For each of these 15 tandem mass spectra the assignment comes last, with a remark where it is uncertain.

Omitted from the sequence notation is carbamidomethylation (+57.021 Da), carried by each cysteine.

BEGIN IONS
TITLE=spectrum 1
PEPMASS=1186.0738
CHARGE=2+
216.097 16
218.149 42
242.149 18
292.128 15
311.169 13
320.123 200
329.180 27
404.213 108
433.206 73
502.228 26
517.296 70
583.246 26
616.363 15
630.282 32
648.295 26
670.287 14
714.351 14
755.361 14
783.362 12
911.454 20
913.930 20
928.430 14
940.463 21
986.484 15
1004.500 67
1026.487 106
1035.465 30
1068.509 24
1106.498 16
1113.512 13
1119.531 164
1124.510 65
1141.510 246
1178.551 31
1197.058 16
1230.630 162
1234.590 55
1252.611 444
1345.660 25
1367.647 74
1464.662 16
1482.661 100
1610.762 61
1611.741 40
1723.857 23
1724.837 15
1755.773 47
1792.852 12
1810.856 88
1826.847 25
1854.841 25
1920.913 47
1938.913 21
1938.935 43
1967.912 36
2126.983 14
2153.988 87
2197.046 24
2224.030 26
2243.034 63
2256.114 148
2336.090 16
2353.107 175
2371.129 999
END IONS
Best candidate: [Formyl]-ASFTNVIETQFTVSGLTEDQR [very low, 30%]
Observed mass: 2370.133 Da
Ion assignments: y9 1004.500, y11 +FT 1252.611, b6 648.295, b10 1119.531, b12 +FT 1367.647, b15 +VSG 1610.762, b16 +L 1723.857, b20 2197.046, y9-H2O 986.484, y11-H2O 1234.590, b6-H2O 630.282, p 2371.129

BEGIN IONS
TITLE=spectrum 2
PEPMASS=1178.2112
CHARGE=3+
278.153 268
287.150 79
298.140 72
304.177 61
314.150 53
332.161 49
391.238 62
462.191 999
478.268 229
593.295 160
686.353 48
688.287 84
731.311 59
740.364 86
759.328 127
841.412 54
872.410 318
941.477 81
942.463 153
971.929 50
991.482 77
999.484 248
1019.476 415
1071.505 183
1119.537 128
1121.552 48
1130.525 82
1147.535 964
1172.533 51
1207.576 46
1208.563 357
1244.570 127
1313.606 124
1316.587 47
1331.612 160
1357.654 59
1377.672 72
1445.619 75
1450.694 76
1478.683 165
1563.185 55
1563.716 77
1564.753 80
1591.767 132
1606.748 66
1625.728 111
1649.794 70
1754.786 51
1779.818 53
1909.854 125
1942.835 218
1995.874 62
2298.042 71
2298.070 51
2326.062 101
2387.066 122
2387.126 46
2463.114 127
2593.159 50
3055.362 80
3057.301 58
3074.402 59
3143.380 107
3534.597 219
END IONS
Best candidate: FRCP[Oxidation]E[Dehydrated]ALFQPSFLGMESCGIHETTFNSIMK [low, 40%]
Observed mass: 3531.612 Da
Ion assignments: y2 +MK 278.153, y3 +I 391.238, y4 +S 478.268, y8 941.477, y10 +HE 1207.576, y12 +GI 1377.672, b2 +FR 304.177, b5 +CP[Oxidation]E[Dehydrated] 688.287, b6 +A 759.328, b7 +L 872.410, b8 +F 1019.476, b9 +Q 1147.535, b10 +P 1244.570, b11 +S 1331.612, b12 +F 1478.683, b13 +L 1591.767, b15 +GM 1779.818, b20 2326.062, b21 +H 2463.114, b26 3055.362, y14-H2O 1606.748, b2-NH3 287.150, b9-NH3 1130.525, b11-H2O 1313.606, b27-NH3 2+ 1563.185, a8 991.482, a9 1119.537, a12 1450.694, a20 2298.042, p-NH3 3+ 1172.533, PSF-H2O internal 314.150, PSF internal 332.161

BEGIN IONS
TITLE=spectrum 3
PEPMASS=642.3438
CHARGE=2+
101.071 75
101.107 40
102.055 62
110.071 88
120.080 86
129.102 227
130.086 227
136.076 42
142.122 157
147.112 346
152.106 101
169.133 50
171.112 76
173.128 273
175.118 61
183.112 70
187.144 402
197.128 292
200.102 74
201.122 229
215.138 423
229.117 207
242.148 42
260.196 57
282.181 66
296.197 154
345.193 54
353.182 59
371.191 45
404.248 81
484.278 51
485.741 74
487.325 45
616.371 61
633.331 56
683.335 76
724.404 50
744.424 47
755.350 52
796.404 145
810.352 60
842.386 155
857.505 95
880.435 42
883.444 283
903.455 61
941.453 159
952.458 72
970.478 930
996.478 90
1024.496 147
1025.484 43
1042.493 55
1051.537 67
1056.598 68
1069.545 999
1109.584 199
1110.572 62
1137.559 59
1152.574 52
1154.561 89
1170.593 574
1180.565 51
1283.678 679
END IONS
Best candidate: LTVSSLQESGLK with a sodium ion in place of a proton (+21.982 Da); the site is not settled [fairly high, 90%]
Observed mass: 1282.673 Da
Ion assignments: y1 +K 147.112, y2 +L 260.196, y4 +SG 404.248, y6 +QE[Cation:Na] 683.335, y8 +SL 883.444, y9 +S 970.478, y9 2+ 485.741, y10 +V 1069.545, y11 +T 1170.593, b2 +LT 215.138, b8 880.435, b10 +SG 1024.496, y1-H2O 129.102, y1-NH3 130.086, y9-H2O 952.458, y10-H2O 1051.537, y11-H2O 1152.574, b2-H2O 197.128, b3-H2O 296.197, a2 187.144, p-H2O 2+ 633.331, p 1283.678, GL internal 171.112, TV-CO internal 173.128, TV-H2O internal 183.112, TV internal 201.122, LQ internal 242.148, imm. Q 101.071, imm. K 101.107

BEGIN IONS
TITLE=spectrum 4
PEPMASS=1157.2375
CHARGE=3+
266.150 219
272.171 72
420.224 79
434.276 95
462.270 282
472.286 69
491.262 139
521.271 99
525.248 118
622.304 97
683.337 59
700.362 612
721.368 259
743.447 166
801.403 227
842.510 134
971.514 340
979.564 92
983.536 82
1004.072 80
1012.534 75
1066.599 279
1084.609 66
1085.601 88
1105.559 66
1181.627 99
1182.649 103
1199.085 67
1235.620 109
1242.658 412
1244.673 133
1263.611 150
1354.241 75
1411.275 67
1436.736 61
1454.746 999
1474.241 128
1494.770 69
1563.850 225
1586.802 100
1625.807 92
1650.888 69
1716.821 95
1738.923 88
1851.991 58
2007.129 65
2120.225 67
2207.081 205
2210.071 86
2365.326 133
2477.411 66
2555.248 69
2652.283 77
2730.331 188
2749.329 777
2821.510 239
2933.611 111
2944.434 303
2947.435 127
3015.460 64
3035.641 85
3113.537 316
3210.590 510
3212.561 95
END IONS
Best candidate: no confident match
Observed mass: 3468.691 Da

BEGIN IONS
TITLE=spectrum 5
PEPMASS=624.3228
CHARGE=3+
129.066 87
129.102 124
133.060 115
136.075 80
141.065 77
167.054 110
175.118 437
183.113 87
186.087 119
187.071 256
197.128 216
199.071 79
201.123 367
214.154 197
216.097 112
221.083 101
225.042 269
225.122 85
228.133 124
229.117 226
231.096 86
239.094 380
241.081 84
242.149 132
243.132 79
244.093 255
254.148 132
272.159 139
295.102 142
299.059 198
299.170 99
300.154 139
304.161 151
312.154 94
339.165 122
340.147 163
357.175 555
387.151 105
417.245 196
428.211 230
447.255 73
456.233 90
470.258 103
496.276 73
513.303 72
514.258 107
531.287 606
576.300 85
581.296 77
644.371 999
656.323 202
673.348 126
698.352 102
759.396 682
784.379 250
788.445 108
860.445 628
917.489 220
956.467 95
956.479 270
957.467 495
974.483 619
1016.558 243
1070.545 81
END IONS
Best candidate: AN[Deamidated]LQIDQINTDLNLER [fairly high, 95%]
Precursor mass error: +1.8 ppm
Observed mass: 1869.947 Da
Ion assignments: y1 +R 175.118, y2 +E 304.161, y3 +L 417.245, y4 +N 531.287, y5 +L 644.371, y6 +D 759.396, y7 +T 860.445, y8 +N 974.483, b2 +AN[Deamidated] 187.071, b3 +L 300.154, b4 +Q 428.211, b6 +ID 656.323, b7 +Q 784.379, y4-NH3 514.258, y8-H2O 956.479, y8-NH3 957.467, y9-NH3 1070.545, a3 272.159, N[Deamidated]L-CO internal 201.123, LQ-CO internal 214.154, NT internal 216.097, LE-H2O internal 225.122, IN internal 228.133, N[Deamidated]L internal 229.117, LQ internal 242.149, LE internal 243.132, DQ internal 244.093, N[Deamidated]LQ internal 357.175, N[Deamidated]LQI internal 470.258

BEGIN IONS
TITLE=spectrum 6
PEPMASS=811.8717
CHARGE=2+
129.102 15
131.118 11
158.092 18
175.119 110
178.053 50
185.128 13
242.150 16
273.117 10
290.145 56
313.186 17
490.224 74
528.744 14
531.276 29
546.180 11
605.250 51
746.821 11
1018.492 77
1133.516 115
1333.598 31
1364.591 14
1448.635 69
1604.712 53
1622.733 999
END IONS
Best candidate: IQALQQQADDAEDR with a sodium ion in place of a proton (+21.982 Da) (unlocalised) [low, 40%]
Observed mass: 1621.729 Da
Ion assignments: y1 +R 175.119, y2 +D 290.145, y4 +AE 490.224, y5 +D 605.250, b2 +IQ 242.150, b3 +A 313.186, b9 1018.492, b10 +D 1133.516, b12 +AE 1333.598, b13 +D 1448.635, y1-NH3 158.092, y2-NH3 273.117, y13-NH3 2+ 746.821, p 1622.733

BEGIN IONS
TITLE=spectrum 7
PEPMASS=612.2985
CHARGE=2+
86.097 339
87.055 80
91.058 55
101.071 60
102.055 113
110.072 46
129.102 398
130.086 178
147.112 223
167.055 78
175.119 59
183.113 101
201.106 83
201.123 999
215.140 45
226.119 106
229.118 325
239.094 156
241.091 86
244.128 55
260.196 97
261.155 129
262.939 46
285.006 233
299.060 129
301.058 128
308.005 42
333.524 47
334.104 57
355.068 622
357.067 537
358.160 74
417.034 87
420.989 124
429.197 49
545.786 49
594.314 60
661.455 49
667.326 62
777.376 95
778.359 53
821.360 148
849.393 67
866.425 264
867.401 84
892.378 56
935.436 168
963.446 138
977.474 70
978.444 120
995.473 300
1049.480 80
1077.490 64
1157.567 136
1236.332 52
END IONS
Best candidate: DLEAQIEAANK plus a sodium ion in place of a proton (+21.982 Da), site not determined [fairly high, 90%]
Observed mass: 1222.582 Da
Ion assignments: y1 +K 147.112, y2 +N 261.155, y8 866.425, y9 +E 995.473, b2 +DL 229.118, b3 +E 358.160, b4 +A 429.197, b7 +QIE[Cation:Na] 821.360, b9 +AA 963.446, y1-H2O 129.102, y1-NH3 130.086, y2-NH3 244.128, y9-NH3 978.444, a2 201.123, a9 935.436, imm. L/I 86.097, imm. N 87.055, imm. Q 101.071, imm. E 102.055

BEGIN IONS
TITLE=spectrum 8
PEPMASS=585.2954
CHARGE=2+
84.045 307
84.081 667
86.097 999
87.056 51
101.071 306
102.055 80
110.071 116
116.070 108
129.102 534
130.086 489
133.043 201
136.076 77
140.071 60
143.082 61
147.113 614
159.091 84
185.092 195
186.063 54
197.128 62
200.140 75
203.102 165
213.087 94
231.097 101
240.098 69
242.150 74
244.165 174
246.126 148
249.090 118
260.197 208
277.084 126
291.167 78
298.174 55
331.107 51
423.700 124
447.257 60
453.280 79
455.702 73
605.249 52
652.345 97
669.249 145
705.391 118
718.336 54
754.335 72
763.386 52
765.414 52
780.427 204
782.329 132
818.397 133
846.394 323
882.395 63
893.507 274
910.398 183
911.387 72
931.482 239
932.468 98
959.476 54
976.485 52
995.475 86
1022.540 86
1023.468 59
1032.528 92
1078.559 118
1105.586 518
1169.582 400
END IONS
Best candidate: M[Oxidation]EIQEIQLK, carrying a sodium ion in place of a proton (+21.982 Da) at an undetermined site [medium, 70%]; else M[Oxidation]ELQEIQLK with a sodium ion in place of a proton (+21.982 Da) (unlocalised) [very low, 20%]
The I/L forms fit the peaks equally well.
Observed mass: 1168.576 Da
Ion assignments, taking the likeliest candidate: y1 +K 147.113, y2 +L 260.197, y6 780.427, y7 +I 893.507, y7 2+ 447.257, y8 +E 1022.540, b2 +M[Oxidation]E 277.084, b5 +IQE[Cation:Na] 669.249, b6 +I 782.329, b7 +Q 910.398, b8 +L 1023.468, y1-H2O 129.102, y1-NH3 130.086, y6-NH3 763.386, b2-CH4SO 213.087, b5-CH4SO 605.249, b6-CH4SO 718.336, b7-CH4SO 846.394, b8-CH4SO 959.476, a2 249.090, a6 754.335, a7 882.395, p 1169.582, imm. E-H2O 84.045, imm. K-NH3 84.081, imm. L/I 86.097, imm. Q 101.071, imm. E 102.055

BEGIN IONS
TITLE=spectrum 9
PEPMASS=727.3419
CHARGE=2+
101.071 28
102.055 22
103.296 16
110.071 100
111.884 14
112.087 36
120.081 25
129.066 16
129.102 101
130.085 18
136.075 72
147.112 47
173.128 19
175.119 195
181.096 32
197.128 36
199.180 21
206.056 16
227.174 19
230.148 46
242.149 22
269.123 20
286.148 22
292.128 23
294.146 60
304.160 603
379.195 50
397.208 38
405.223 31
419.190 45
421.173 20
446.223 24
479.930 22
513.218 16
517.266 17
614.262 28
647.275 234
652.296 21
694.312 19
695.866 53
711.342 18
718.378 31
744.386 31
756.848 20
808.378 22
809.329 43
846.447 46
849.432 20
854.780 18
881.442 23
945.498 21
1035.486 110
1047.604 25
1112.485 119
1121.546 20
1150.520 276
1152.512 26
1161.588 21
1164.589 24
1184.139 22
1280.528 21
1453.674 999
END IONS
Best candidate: ILDSVGIEADDER + a sodium ion in place of a proton (+21.982 Da) (site open) [fairly high, 90%]
Observed mass: 1452.669 Da
Ion assignments: y1 +R 175.119, y2 +E 304.160, y3 +D 419.190, y10 1112.485, y11 2+ +D 614.262, b2 +IL 227.174, b8 849.432, b10 +AD 1035.486, b11 +D 1150.520, y2-H2O 286.148, a2 199.180, p 1453.674, imm. E 102.055, imm. R-NH3 112.087

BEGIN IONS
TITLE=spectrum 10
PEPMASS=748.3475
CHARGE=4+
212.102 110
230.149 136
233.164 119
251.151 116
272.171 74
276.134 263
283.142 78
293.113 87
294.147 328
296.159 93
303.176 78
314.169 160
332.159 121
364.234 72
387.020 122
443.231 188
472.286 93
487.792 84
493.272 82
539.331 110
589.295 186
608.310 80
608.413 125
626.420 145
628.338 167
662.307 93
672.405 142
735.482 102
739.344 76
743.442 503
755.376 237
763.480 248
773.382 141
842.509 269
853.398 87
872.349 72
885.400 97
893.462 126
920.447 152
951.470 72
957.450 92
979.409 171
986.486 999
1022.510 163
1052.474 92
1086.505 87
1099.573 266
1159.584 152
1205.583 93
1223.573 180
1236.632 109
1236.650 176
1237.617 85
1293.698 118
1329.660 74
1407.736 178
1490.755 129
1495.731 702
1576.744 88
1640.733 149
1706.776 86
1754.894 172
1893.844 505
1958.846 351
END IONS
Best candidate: EALFQPSFLGMESCGIHETTFNSIM[Oxidation]K [fairly high, 90%]
Precursor mass error: -1.7 ppm
Observed mass: 2989.361 Da
Ion assignments: y2 +M[Oxidation]K 294.147, y5 +NSI 608.310, y6 +F 755.376, y9 +ETT 1086.505, y10 +H 1223.573, y14 1640.733, y15 2+ +E 885.400, y17 2+ +GM 979.409, b3 +EAL 314.169, b5 +FQ 589.295, b7 +PS 773.382, b8 +F 920.447, y2-CH4SO 230.149, y2-H2O 276.134, y9-CH4SO 1022.510, y10-H2O 1205.583, y14-CH4SO 1576.744, y15-CH4SO 2+ 853.398, y17-CH4SO 1893.844, b3-H2O 296.159, b4-H2O 443.231, PSF internal 332.159

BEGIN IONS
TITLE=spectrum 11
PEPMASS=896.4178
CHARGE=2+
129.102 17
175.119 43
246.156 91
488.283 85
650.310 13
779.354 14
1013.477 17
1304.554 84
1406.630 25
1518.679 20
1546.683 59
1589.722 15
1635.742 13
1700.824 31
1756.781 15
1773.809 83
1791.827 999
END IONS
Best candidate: KQELEEICHDLEAR, carrying a sodium ion in place of a proton (+21.982 Da) at an undetermined site [low, 40%]
Observed mass: 1790.821 Da
Ion assignments: y1 +R 175.119, y2 +A 246.156, y4 +LE 488.283, y8 1013.477, y11 +LE[Cation:Na]E 1406.630, b5 650.310, b6 +E 779.354, b10 1304.554, b12 +LE 1546.683, a12 1518.679, p 1791.827

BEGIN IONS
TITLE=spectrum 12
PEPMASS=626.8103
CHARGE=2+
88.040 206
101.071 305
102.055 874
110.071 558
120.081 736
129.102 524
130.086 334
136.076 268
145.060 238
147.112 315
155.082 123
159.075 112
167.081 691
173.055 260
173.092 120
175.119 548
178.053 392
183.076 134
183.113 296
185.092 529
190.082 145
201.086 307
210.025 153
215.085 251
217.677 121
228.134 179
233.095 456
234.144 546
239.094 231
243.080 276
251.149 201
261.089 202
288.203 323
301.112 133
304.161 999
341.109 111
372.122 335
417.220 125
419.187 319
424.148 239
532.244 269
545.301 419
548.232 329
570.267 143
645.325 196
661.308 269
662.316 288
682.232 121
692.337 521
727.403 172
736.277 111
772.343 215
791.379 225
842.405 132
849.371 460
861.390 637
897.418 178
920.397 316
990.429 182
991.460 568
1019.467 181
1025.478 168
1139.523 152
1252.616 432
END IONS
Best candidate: LNQDQLDAVSK with a sodium ion in place of a proton (+21.982 Da) (unlocalised) [low, 40%]
Observed mass: 1251.606 Da
Ion assignments: y1 +K 147.112, y2 +S 234.144, y8 897.418, y9 +Q 1025.478, y10 +N 1139.523, y10 2+ 570.267, b2 +LN 228.134, b7 849.371, b8 +A 920.397, b9 +V 1019.467, y1-H2O 129.102, y1-NH3 130.086, p 1252.616, imm. D 88.040, imm. Q 101.071

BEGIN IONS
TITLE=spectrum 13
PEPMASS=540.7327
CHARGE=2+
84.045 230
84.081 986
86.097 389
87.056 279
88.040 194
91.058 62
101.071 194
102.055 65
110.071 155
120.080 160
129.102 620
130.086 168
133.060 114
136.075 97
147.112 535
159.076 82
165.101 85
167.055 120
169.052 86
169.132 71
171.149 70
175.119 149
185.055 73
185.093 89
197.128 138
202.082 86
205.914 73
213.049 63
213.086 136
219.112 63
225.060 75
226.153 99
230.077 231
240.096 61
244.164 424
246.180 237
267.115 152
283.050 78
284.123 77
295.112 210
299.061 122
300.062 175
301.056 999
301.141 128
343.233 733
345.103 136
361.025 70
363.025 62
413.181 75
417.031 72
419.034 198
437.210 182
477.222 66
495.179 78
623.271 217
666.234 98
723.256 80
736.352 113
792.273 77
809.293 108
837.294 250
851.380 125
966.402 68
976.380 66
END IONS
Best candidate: NDDIADGNPK + a sodium ion in place of a proton (+21.982 Da) (site open) [fairly high, 90%]
Observed mass: 1079.451 Da
Ion assignments: y1 +K 147.112, y2 +P 244.164, y6 623.271, y7 +I 736.352, y8 +D 851.380, y9 +D 966.402, b2 +ND 230.077, b3 +D 345.103, b6 +IAD[Cation:Na] 666.234, b7 +G 723.256, b8 +N 837.294, y1-H2O 129.102, y1-NH3 130.086, y2-H2O 226.153, b2-NH3 213.049, a1 87.056, a2 202.082, imm. K-NH3 84.081, imm. L/I 86.097, imm. D 88.040

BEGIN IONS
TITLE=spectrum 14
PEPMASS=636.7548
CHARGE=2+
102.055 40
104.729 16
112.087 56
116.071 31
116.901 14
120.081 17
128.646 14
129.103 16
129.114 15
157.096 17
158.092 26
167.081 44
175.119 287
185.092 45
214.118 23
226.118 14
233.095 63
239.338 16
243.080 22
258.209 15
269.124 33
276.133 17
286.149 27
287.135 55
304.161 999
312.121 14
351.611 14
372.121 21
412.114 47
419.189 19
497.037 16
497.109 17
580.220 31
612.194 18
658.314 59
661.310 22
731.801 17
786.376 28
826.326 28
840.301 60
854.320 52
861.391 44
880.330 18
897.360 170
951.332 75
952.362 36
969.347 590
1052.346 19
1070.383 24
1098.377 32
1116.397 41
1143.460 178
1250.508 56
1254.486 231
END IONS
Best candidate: EMEAELEDER, carrying a sodium ion in place of a proton (+21.982 Da) at an undetermined site [fairly high, 90%]
Observed mass: 1271.495 Da
Ion assignments: y1 +R 175.119, y2 +E 304.161, y3 +D 419.189, y5 +LE 661.310, y7 +AE 861.391, y9 +ME[Cation:Na] 1143.460, b3 +EME[Cation:Na] 412.114, b5 +AE 612.194, b7 +LE 854.320, b8 +D 969.347, y1-NH3 158.092, y2-H2O 286.149, y2-NH3 287.135, b2-H2O 243.080, b8-H2O 951.332, a1 102.055, a2 233.095, a7 826.326, imm. R-NH3 112.087, imm. R 129.114

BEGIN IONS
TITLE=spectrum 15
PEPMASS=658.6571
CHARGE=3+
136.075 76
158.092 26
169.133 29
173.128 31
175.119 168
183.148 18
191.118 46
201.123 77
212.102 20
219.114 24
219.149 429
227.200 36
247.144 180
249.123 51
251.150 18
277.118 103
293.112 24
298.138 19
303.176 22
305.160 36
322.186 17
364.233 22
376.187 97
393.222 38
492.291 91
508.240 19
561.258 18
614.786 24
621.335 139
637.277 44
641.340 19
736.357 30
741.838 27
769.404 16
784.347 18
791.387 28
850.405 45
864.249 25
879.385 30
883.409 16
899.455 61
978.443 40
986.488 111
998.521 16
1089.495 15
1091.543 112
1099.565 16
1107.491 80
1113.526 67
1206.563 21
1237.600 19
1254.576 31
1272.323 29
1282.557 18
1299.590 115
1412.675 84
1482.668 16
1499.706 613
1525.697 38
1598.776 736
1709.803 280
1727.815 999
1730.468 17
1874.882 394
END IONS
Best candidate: VFEVSLADLQNDEVAFR plus a sodium ion in place of a proton (+21.982 Da), site not determined [fairly high, 90%]
Observed mass: 1972.949 Da
Ion assignments: y1 +R 175.119, y2 +F 322.186, y3 +A 393.222, y4 +V 492.291, y5 +E 621.335, y6 +D 736.357, y7 +N 850.405, y9 +LQ 1091.543, y10 2+ +D[Cation:Na] 614.786, y11 +A 1299.590, y12 +L 1412.675, y13 +S 1499.706, y14 +V 1598.776, y15 +E 1727.815, y16 +F 1874.882, b2 +VF 247.144, b3 +E 376.187, b8 883.409, b13 1482.668, y1-NH3 158.092, y2-NH3 305.160, y11-NH3 1282.557, y13-NH3 2+ 741.838, y15-H2O 1709.803, a2 219.149, SL-CO internal 173.128, AF-CO internal 191.118, SL internal 201.123, AF internal 219.114, FE-CO internal 249.123, FE internal 277.118

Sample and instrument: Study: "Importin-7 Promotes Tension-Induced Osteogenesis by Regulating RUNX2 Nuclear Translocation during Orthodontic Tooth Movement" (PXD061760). Taxon: Rattus norvegicus. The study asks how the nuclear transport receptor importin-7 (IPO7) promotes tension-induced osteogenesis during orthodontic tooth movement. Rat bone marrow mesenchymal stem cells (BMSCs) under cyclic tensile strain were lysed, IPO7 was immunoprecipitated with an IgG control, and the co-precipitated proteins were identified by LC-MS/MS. Proteolysis: trypsin. The instrument was Q Exactive. Note that fragments of known charge are reported as if singly charged.